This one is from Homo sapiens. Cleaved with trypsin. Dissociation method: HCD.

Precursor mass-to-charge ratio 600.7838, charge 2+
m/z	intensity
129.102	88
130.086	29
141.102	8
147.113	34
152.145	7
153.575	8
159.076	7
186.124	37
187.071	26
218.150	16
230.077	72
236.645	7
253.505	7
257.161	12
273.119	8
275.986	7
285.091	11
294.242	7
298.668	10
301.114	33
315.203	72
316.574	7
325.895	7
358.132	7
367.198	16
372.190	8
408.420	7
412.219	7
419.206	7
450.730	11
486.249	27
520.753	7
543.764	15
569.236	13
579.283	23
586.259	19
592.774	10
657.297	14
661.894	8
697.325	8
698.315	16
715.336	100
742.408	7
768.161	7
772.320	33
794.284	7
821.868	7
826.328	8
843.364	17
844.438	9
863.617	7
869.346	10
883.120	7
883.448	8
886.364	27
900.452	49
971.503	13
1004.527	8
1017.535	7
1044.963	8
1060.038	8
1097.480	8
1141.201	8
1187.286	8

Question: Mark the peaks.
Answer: [(715.336, "y7"), (129.102, "y1-H2O"), (230.077, "b2"), (315.203, "y3"), (900.452, "y9"), (186.124, "int GK"), (147.113, "y1"), (772.320, "b8"), (301.114, "b3"), (130.086, "y1-NH3"), (886.364, "b9"), (486.249, "y10 2+"), (187.071, "int DA"), (218.150, "y2"), (698.315, "y7-NH3"), (543.764, "y11 2+"), (257.161, "int AGK"), (450.730, "y9 2+"), (869.346, "b9-NH3"), (697.325, "y7-H2O"), (372.190, "int DAGK"), (273.119, "a3"), (412.219, "y4-NH3"), (358.132, "b4"), (159.076, "int DA-CO")]

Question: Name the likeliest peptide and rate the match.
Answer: [Carbamyl]-ADAGKDGNNPAK (firm)

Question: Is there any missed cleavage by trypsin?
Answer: 1 in total, after K5.

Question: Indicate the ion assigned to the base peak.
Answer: The identity of the m/z 715.336 peak is y7: the last 7 residues (DGNNPAK), charge 1+.